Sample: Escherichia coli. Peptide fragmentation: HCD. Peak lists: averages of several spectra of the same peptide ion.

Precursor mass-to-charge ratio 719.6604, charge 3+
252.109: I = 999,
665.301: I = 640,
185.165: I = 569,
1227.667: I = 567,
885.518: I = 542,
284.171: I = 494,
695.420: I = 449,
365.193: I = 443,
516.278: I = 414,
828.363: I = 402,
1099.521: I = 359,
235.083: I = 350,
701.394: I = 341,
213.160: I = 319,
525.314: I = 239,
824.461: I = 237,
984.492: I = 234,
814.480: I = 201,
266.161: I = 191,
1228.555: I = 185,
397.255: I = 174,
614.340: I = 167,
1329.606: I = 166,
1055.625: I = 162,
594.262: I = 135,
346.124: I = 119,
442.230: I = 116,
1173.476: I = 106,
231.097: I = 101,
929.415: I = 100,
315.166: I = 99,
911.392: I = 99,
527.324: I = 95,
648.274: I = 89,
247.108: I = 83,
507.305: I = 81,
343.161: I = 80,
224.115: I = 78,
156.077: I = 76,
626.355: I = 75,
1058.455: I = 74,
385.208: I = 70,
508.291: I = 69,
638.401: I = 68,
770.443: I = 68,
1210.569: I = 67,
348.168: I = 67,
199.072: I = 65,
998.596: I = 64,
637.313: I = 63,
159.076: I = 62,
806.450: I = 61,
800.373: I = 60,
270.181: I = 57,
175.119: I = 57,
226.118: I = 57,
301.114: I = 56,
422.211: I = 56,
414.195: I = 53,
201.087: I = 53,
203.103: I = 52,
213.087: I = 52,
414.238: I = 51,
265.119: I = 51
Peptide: NHIGGN(deam)AYTEDC(cam)EGIQIHK (very high, 99%)
Modifications: deamidation on N6 and carbamidomethylation on C12
Elemental formula: C90H137N27O33S
Monoisotopic mass: 2155.9593 Da
Share of listed intensity explained: 62%
Source protein: UDP-galactopyranose mutase (glf, P37747)
Position in protein: 34-52
Taxon: Escherichia coli
Residues whose order the peaks leave open: N1-H2, G5-N6, H18-K19
Identified fragments:
252.109: I = 999 "b2",
665.301: I = 640 "b7",
185.165: I = 569 "n/a",
1227.667: I = 567 "n/a",
885.518: I = 542 "n/a",
284.171: I = 494 "y2",
695.420: I = 449 "y6",
365.193: I = 443 "b3",
516.278: I = 414 "n/a",
828.363: I = 402 "b8",
1099.521: I = 359 "y9",
235.083: I = 350 "b2-NH3",
701.394: I = 341 "n/a",
213.160: I = 319 "n/a",
525.314: I = 239 "y4",
824.461: I = 237 "y7",
984.492: I = 234 "y8",
814.480: I = 201 "n/a",
266.161: I = 191 "y2-H2O",
1228.555: I = 185 "y10",
397.255: I = 174 "y3",
614.340: I = 167 "n/a",
1329.606: I = 166 "y11",
1055.625: I = 162 "n/a",
594.262: I = 135 "b6",
346.124: I = 119 "TED internal",
442.230: I = 116 "n/a",
1173.476: I = 106 "b11",
231.097: I = 101 "TE internal",
929.415: I = 100 "b9",
315.166: I = 99 "n/a",
911.392: I = 99 "b9-H2O",
527.324: I = 95 "n/a",
648.274: I = 89 "b7-NH3",
247.108: I = 83 "YT-H2O internal",
507.305: I = 81 "y4-H2O",
343.161: I = 80 "IGGN(deam) internal",
224.115: I = 78 "a2",
156.077: I = 76 "n/a",
626.355: I = 75 "n/a",
1058.455: I = 74 "b10",
385.208: I = 70 "n/a",
508.291: I = 69 "y4-NH3",
638.401: I = 68 "y5",
770.443: I = 68 "n/a",
1210.569: I = 67 "n/a",
348.168: I = 67 "b3-NH3",
199.072: I = 65 "n/a",
998.596: I = 64 "n/a",
637.313: I = 63 "a7",
159.076: I = 62 "n/a",
806.450: I = 61 "y7-H2O",
800.373: I = 60 "a8",
270.181: I = 57 "n/a",
175.119: I = 57 "n/a",
226.118: I = 57 "n/a",
301.114: I = 56 "GGN(deam)A internal",
422.211: I = 56 "b4",
414.195: I = 53 "n/a",
201.087: I = 53 "n/a",
203.103: I = 52 "TE-CO internal",
213.087: I = 52 "TE-H2O internal",
414.238: I = 51 "n/a",
265.119: I = 51 "YT internal"